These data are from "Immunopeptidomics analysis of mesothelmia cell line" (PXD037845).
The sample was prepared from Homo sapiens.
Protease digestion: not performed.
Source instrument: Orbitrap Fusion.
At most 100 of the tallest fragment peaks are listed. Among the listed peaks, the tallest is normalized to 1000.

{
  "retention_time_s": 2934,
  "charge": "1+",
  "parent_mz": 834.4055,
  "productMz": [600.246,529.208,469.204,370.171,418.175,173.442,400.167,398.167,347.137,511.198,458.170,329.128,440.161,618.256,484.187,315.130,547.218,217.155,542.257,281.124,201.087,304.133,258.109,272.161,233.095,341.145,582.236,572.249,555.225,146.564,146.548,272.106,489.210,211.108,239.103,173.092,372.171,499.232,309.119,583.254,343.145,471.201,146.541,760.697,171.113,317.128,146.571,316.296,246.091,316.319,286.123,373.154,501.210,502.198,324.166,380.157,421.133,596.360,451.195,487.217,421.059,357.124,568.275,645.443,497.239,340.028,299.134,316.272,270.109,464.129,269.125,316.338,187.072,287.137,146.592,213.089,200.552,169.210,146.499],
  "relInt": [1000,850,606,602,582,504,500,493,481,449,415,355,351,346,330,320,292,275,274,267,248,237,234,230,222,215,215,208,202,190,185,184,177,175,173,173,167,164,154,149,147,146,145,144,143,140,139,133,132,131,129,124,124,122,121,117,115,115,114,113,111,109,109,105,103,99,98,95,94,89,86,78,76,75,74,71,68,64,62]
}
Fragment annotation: 217.155 (y2), 201.087 (b2), 258.109 (b3), 315.130 (b4), 547.218 (b6), 618.256 (b7), 529.208 (b6-H2O), 600.246 (b7-H2O), 173.092 (a2), 287.137 (a4), 246.091 (GGM internal), 272.161 (TAV internal), 286.123 (MTA-H2O internal), 304.133 (MTA internal), 347.137 (GGMT internal)
Sequence: AEGGMTAVV 0.98
Formula: C34H59N9O13S
Theoretical neutral mass: 833.3953 Da
Bonds covered: 5 of 8
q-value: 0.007
Organism: Homo sapiens
Measured neutral mass: 833.398 Da
Residues the ladder does not order: A1-E2, M5-T6